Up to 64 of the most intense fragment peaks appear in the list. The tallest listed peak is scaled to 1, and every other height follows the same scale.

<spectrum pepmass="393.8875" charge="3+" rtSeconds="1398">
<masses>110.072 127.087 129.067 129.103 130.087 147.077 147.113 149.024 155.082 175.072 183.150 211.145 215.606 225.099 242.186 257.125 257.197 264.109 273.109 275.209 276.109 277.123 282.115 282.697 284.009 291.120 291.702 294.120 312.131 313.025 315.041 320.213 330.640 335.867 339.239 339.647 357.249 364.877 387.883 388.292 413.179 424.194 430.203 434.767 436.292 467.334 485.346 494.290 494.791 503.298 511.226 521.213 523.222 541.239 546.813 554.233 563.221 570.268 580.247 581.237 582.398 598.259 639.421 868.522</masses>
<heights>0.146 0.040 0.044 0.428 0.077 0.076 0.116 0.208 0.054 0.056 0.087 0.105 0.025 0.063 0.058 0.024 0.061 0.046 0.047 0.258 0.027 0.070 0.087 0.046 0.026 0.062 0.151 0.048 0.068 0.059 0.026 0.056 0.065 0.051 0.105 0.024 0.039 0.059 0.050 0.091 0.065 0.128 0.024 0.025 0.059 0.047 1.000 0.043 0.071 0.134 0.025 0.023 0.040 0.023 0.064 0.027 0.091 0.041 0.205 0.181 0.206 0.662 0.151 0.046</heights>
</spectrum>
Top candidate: SSHTQGPPLKK - confident
Modified residues: none; Mass error: -0.1 ppm; Explained intensity: 83%; Source protein: Cyclin-dependent kinase 8 (CDK8, P49336); Protein positions: 393-403; Order not fixed by the main ion series: none
Peaks accounted for: 485.346 [y4], 598.259 [b6], 129.103 [y1-H2O], 275.209 [y2], 582.398 [y5], 580.247 [b6-H2O], 581.237 [b6-NH3], 291.702 [y5²⁺], 639.421 [y6], 110.072 [Imm-H], 503.298 [y9²⁺], 424.194 [internal HTQG], 147.113 [y1], 339.239 [internal PLK], 211.145 [internal PL], 388.292 [y3], 183.150 [internal PL-CO], 130.087 [y1-NH3], 147.077 [a2], 312.131 [b3], 413.179 [b4], 546.813 [y10²⁺], 225.099 [internal SH], 291.120 [b6-NH3²⁺], 257.197 [y2-H2O], 436.292 [internal PPLK], 364.877 [y10³⁺], 242.186 [internal LK], 320.213 [y6²⁺], 175.072 [b2], 155.082 [internal GP], 335.867 [y9³⁺], 387.883 [prec-H2O³⁺], 294.120 [b3-H2O], 467.334 [y4-H2O], 868.522 [y8], 494.290 [y9-H2O²⁺], 570.268 [a6], 523.222 [b5-H2O], 127.087 [internal GP-CO], 434.767 [y8²⁺], 339.647 [b7-NH3²⁺], 541.239 [b5]

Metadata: The sample originates from Homo sapiens. Fragmentation technique: HCD.